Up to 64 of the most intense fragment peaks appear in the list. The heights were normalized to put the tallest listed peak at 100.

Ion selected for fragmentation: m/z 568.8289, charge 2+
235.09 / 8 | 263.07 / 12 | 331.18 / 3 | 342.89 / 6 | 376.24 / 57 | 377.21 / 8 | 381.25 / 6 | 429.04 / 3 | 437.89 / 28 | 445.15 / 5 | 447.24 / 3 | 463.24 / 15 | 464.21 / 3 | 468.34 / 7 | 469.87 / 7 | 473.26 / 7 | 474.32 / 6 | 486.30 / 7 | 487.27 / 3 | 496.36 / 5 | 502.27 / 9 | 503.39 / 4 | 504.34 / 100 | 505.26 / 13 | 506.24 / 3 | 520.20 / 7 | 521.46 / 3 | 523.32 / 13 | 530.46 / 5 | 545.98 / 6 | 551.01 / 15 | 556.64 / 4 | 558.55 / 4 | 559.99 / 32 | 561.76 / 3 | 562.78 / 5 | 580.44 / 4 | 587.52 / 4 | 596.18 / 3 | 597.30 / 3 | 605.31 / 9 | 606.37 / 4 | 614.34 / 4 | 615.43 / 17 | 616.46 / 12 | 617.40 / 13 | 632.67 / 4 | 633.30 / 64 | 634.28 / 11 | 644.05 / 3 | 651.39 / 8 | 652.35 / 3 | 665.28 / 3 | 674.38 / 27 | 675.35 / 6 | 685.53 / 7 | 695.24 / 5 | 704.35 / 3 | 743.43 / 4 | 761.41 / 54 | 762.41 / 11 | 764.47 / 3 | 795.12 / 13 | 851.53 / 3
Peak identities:
y1 +K(tmt)	376.24
y2 +Q	504.34
y3 +I	617.40
y4 +G	674.38
y5 +S	761.41
y6++ +L	437.89
b2 +DF	263.07
b4 +LS	463.24
b5 +G	520.20
b6 +I	633.30
y2-H2O	486.30
b4-H2O	445.15
a2	235.09
a6	605.31
b5-H2O or y7-H2O++	502.27
p-H2O++	559.99
y1 M+1	377.21
b4 M+1	464.21
y2 M+1	505.26
b6 M+1	634.28
y4 M+1	675.35
y5 M+1	762.41
Likeliest peptide: DFLSGIQK(tmt)
Estimated confidence: 99%
Modifications: a TMT 6/10/11-plex tag on K8 | Elemental formula: C49[13C]4H86N11[15N]O15 | Theoretical neutral mass: 1135.6440 Da | Precursor error: -0.7 ppm | Bonds covered: 6 of 7 | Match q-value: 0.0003 | Protein: Phosphatidylinositol 3,4,5-trisphosphate 5-phosphatase 2 (INPPL1, O15357) | Organism: Homo sapiens | Observed mass: 1135.643 Da | Order not shown by the fragments: D1-F2

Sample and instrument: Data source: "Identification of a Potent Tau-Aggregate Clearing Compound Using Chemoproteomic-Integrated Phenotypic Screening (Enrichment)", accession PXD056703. The sample is from Homo sapiens. Conditions of this sample: strain: SH-SY5Y; material: cell lysate; extract: streptavidin enrichment of probe-labelled proteins. The sample was digested using trypsin. The instrument in this experiment was Orbitrap Fusion Lumos; ions were fragmented by CID. Fragment tolerance: 0.5 m/z.